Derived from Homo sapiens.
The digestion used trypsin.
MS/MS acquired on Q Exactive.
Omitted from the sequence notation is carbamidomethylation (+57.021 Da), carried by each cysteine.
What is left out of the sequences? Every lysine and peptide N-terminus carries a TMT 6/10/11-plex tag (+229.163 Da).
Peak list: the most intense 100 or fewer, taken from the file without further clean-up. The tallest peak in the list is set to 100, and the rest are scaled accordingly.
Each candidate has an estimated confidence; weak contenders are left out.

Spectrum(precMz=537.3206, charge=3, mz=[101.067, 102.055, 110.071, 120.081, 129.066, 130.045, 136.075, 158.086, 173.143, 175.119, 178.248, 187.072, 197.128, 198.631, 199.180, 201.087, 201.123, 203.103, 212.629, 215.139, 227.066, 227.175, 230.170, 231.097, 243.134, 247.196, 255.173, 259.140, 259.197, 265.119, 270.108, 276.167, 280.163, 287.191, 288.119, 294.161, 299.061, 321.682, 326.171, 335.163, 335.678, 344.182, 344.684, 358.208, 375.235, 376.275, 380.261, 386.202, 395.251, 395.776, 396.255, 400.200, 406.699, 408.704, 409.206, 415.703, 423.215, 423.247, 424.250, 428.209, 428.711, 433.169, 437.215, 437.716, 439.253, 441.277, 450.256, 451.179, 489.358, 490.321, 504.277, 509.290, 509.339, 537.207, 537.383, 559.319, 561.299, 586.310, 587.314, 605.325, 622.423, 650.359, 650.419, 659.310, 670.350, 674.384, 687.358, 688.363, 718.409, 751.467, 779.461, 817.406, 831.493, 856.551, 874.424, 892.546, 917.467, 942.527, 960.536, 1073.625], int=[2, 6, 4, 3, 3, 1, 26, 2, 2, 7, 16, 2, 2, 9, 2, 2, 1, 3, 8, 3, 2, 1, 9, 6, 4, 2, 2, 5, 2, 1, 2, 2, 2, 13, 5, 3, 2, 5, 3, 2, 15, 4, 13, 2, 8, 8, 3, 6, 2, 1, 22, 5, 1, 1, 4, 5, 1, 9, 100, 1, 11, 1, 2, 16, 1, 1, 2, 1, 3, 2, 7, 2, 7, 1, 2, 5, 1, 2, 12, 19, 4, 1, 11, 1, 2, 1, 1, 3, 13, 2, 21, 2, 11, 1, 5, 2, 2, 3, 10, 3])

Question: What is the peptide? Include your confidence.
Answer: {"GHILELLTEVTR": "confident, 99%"}

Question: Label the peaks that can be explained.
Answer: 102.06 -> imm. E | 110.07 -> imm. H | 175.12 -> y1 | 197.13 -> int(LT-H2O) | 199.18 -> int(IL-CO) | 201.12 -> int(VT) | 203.10 -> int(TE-CO) | 212.63 -> b2^2 | 215.14 -> int(LT) | 227.18 -> int(IL) | 230.17 -> cleaved tag | 231.10 -> int(TE) | 243.13 -> int(LE) | 259.14 -> y2-NH3 | 259.20 -> a1 | 276.17 -> y2 | 287.19 -> b1 | 294.16 -> y5-H2O^2 | 326.17 -> int(LTE-H2O) | 344.18 -> int(LTE) | 358.21 -> y3-NH3 | 375.24 -> y3 | 396.26 -> a2 | 424.25 -> b2 | 504.28 -> y4 | 509.34 -> a3 | 587.31 -> y5-H2O | 605.33 -> y5 | 622.42 -> a4 | 650.42 -> b4 | 718.41 -> y6 | 751.47 -> a5 | 779.46 -> b5 | 831.49 -> y7 | 892.55 -> b6 | 942.53 -> y8-H2O | 960.54 -> y8 | 1073.63 -> y9

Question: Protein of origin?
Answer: Caspase-14 (CASP14, P31944), residues 200 to 211.

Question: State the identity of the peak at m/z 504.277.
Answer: The peak at m/z 504.277 belongs to y4, i.e. the last 4 residues (EVTR), charge 1+.